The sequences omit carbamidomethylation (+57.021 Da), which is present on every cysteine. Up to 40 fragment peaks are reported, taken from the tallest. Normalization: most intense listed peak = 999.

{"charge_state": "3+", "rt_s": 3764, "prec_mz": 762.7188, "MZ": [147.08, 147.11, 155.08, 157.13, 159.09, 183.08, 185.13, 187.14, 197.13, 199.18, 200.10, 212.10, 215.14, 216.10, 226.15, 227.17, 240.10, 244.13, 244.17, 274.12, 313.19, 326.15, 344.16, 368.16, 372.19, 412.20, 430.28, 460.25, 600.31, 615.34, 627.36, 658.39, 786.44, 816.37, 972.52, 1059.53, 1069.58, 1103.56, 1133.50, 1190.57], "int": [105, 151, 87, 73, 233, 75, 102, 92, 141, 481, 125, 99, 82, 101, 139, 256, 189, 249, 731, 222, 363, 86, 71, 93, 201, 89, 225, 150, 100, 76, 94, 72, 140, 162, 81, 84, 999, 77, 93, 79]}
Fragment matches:
mz,ion
147.11,y1
159.09,Imm-W
199.18,a2
226.15,y2-18
227.17,b2
244.13,y4^2
244.17,y2
313.19,internal-LAQ
372.19,internal-DKQ
615.34,y5
1059.53,y9
1190.57,y10
Match: LLAQQQLDWMSELDKQDPK
Chance of being right: 90%
Could also be: none close
Modifications: none; Calculated monoisotopic mass: 2285.1362 Da; Cleavages seen: 7 of 18; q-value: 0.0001; Neutral mass: 2285.135 Da

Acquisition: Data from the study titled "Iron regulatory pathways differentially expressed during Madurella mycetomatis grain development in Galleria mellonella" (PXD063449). The biological source of the sample is Madurella mycetomatis. Experimental condition: strain: MM55; material: mycelia; treatment: iron limitation; time: 7 days; medium: iron-deplete yeast nitrogen base with glucose and glutamine, pH 6.5; extract: SDS lysate, FASP tryptic digest. Digest: trypsin. Instrument used: Q Exactive. Fragmentation used: HCD.